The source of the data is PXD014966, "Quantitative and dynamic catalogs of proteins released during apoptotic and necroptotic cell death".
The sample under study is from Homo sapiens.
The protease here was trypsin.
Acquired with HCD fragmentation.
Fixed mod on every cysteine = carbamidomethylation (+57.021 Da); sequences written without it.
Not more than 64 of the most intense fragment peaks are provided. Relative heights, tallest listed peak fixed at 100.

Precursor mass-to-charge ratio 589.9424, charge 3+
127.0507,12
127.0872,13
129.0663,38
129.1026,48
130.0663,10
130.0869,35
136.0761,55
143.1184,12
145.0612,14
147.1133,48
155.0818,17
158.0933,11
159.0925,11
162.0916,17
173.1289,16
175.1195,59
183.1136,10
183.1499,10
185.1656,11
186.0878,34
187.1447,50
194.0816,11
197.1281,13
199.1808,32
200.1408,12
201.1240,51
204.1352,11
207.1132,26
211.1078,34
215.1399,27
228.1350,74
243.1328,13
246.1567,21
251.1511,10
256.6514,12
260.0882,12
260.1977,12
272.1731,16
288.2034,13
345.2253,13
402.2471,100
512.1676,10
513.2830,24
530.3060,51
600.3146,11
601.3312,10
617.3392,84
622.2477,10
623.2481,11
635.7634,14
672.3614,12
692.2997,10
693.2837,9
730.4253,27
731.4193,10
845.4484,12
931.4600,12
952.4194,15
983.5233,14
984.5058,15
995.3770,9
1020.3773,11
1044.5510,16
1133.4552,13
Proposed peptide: VQLDLAETDLSQGVAR, carrying an iron(III) ion in place of three protons (+52.911 Da) at an undetermined site
Certainty: 90%
Source protein: Extended synaptotagmin-1 (ESYT1, Q9BSJ8)
Observed mass: 1766.805 Da
Peak identities:
m/z 175.1195: y1
m/z 246.1567: y2
m/z 345.2253: y3
m/z 402.2471: y4
m/z 530.3060: y5
m/z 617.3392: y6
m/z 730.4253: y7
m/z 845.4484: y8
m/z 228.1350: b2
m/z 622.2477: b5
m/z 693.2837: b6
m/z 158.0933: y1-NH3
m/z 513.2830: y5-NH3
m/z 600.3146: y6-NH3
m/z 211.1078: b2-NH3
m/z 200.1408: a2